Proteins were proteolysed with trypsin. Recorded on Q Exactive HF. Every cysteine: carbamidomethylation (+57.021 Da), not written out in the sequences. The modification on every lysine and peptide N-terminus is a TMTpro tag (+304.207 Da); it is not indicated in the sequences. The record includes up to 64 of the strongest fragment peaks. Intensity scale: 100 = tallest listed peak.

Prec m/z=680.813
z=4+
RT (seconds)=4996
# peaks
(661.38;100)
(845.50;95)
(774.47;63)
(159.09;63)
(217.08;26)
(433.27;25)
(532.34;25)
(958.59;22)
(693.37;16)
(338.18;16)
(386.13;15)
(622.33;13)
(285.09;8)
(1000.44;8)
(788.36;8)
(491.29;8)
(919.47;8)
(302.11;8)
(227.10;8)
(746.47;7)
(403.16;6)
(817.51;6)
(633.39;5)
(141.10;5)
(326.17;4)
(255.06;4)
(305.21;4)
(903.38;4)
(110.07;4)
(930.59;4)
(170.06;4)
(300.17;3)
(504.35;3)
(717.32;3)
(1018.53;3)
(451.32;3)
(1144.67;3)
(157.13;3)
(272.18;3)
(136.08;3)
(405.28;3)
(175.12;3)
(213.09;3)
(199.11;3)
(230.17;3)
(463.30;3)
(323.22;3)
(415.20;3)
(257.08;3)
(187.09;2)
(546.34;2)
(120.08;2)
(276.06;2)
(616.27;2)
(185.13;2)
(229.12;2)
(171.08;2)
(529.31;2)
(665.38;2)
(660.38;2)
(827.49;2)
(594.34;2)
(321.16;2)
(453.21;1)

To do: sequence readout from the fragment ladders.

Precursor (4+) at m/z 680.813: neutral mass 2719.223 Da.

y ions in order from the C-terminus, measured from water plus a proton (19.018):
y1 175.12: +156.10 = R
y2 338.18: +163.06 = Y
y3 453.21: +115.03 = D
y4 616.27: +163.06 = Y
y5 717.32: +101.05 = T
y6 788.36: +71.04 = A
y7 903.38: +115.02 = D
y8 1000.44: +97.06 = P
Final y -> MH+: 1719.79 = a gap, left open

b series, N-terminal end first, starting from the mass of a proton (1.007):
b1 491.29: +490.28 = W with the terminal +304.21
b2 622.33: +131.04 = M
b3 693.37: +71.04 = A
b5 919.47: +226.10 = a gap that may be E + P (this step gives no order)
b6 1018.53: +99.06 = V

The complement of y 1000.44 lies 702.27 from b 1018.53: a gap, left open

Partial sequence: WMA<226.10>V<702.27>PDATYDYR.

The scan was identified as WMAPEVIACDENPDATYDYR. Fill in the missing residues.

226.10 = PE (calculated 226.095)
702.27 = IAC[+57.0215]DEN (calculated 702.264)
Total: 2719.222 Da calculated, 2719.223 Da from the precursor.

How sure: 99%
Peak annotations: 136.08 immonium Y, 159.09 immonium W, 175.12 y1, 305.21 whole tag, 321.16 y2-NH3, 326.17 int. PEV, 338.18 y2, 453.21 y3, 463.30 a1, 491.29 b1, 594.34 a2, 616.27 y4, 622.33 b2, 665.38 a3, 693.37 b3, 717.32 y5, 788.36 y6, 903.38 y7, 919.47 b5, 1000.44 y8, 1018.53 b6